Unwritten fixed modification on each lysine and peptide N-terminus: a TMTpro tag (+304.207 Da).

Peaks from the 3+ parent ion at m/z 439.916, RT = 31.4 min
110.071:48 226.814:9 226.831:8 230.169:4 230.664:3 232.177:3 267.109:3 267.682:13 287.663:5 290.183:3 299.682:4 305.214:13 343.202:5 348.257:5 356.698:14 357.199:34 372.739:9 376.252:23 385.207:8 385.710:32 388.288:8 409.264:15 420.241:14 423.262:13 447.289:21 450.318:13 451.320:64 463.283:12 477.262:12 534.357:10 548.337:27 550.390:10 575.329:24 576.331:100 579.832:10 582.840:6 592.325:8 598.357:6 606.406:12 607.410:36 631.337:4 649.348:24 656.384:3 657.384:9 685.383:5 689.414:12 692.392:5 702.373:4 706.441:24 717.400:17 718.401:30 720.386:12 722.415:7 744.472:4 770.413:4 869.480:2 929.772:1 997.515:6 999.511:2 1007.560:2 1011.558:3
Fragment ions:
- 451.320: y1 +K
- 598.357: y2 +M[+15.9949]
- 299.682: y2^2
- 376.252: b1 +A
- 463.283: b2 +S
- 592.325: b3 +E
- 649.348: b4 +G
- 720.386: b5 +A
- 534.357: y2-CH4SO
- 267.682: y2-CH4SO^2
- 631.337: b4-H2O
- 702.373: b5-H2O
- 348.257: a1
- 692.392: a5
- 305.214: whole tag
First choice: ASEGAM[+15.9949]K
Probability: 99%
Modifications: oxidation on M6
Formula: C43[13C]14H98N10[15N]4O18S
Theoretical neutral mass: 1316.7255 Da
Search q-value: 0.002
Protein's organism: Bdellovibrio bacteriovorus
Residues whose order the peaks leave open: none
Probably co-isolated: AAEHGVK [z=3] - b2 447.289, y2 550.390, b3 576.331, y3 607.410, y4 744.472, b5 770.413, b6 869.480

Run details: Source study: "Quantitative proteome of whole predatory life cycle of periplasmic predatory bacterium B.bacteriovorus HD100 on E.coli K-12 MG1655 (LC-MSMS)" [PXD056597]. The biological source of the sample is Bdellovibrio bacteriovorus HD100. Digested with trypsin. Instrument = Orbitrap Fusion Lumos.